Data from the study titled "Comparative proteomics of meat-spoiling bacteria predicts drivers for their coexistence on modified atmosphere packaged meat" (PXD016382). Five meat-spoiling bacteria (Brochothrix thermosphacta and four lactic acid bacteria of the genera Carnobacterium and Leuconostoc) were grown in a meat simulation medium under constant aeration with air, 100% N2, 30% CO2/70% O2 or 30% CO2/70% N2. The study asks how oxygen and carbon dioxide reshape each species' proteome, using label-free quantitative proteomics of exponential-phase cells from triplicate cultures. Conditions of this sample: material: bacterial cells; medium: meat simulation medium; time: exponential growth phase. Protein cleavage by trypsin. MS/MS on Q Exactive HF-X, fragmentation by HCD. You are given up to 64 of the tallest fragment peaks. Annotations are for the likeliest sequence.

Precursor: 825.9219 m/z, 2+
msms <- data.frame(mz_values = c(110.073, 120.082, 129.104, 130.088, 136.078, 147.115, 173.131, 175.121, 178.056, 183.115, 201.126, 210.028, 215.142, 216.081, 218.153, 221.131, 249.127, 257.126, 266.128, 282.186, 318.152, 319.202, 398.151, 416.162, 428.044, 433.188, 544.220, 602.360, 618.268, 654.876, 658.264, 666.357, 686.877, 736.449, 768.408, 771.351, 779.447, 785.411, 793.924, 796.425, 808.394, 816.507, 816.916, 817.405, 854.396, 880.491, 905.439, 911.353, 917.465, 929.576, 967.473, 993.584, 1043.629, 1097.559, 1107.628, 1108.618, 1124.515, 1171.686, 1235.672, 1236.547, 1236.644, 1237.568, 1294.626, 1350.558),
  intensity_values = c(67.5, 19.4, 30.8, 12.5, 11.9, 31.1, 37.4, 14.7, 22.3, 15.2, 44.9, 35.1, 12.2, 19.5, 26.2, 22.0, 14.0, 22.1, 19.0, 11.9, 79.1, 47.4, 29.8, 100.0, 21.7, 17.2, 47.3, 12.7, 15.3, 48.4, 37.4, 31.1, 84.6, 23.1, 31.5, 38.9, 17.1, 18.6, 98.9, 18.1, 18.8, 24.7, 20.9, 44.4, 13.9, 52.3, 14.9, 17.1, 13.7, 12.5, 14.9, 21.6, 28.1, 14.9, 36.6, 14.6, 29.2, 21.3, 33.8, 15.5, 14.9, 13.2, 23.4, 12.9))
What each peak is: imm. H = 110.073; y(1)-H2O = 129.104; y(1)-NH3 = 130.088; imm. Y = 136.078; y(1) = 147.115; y(2)-NH3 = 201.126; int. IT = 215.142; y(2) = 218.153; int. HQ = 266.128; y(3) = 319.202; b(3)-H2O = 398.151; b(3) = 416.162; b(4) = 544.220; y(6)-CH4SO = 602.360; y(12)-CH4SO(2+) = 654.876; b(5) = 658.264; y(6) = 666.357; y(12)(2+) = 686.877; y(13)(2+) = 768.408; b(6) = 771.351; y(7) = 779.447; precursor-CH4SO(2+) = 793.924; precursor-H2O(2+) = 816.916; precursor-NH3(2+) = 817.405; b(7)-H2O = 854.396; y(8) = 880.491; y(9)-CH4SO = 929.576; b(8)-H2O = 967.473; y(9) = 993.584; y(10)-CH4SO = 1043.629; y(10) = 1107.628; y(11)-CH4SO = 1171.686; y(11) = 1235.672
Best candidate: DYHQNITISM(+15.99)ITAK (prob. 99%)
Modifications: oxidation on M10
Intensity explained: 64%
Bond coverage: 11 of 13
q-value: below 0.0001
Observed mass: 1649.829 Da